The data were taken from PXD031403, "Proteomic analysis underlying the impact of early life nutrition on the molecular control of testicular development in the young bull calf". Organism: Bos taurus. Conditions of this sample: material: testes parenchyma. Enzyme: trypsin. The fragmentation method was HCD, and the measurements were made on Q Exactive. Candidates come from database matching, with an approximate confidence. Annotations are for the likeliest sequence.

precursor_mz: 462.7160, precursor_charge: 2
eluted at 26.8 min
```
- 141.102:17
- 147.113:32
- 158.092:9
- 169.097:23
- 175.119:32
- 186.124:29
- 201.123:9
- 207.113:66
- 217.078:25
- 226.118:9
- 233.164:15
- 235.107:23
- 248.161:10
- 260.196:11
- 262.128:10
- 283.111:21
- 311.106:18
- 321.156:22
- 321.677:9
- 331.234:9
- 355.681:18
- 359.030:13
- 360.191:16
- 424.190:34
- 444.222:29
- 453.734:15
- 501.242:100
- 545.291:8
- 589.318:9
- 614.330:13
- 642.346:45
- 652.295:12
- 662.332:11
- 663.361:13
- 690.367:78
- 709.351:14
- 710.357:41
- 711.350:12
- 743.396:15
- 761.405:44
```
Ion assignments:
158.092	y1-NH3
175.119	y1
283.111	a2
311.106	b2
360.191	b3-CH4SO
424.190	b3
501.242	y5
614.330	y6
Assignment: M[Oxidation]YIPGGDR - 0.90
Modifications: oxidation on M1
Elemental formula: C39H61N11O13S
Error: +0.4 ppm
Matched intensity: 26%
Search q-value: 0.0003
Protein match: Testin (TES, Q2YDE9)
Taxon: Bos taurus
Observed mass: 923.417 Da
Order taken from the database: M1-Y2, P4-D7
Probably mixed in: YATEEALK [z=2] - y1 147.113, b2 235.107, y2 260.196, y3 331.234, y5 589.318, y6 690.367, y7 761.405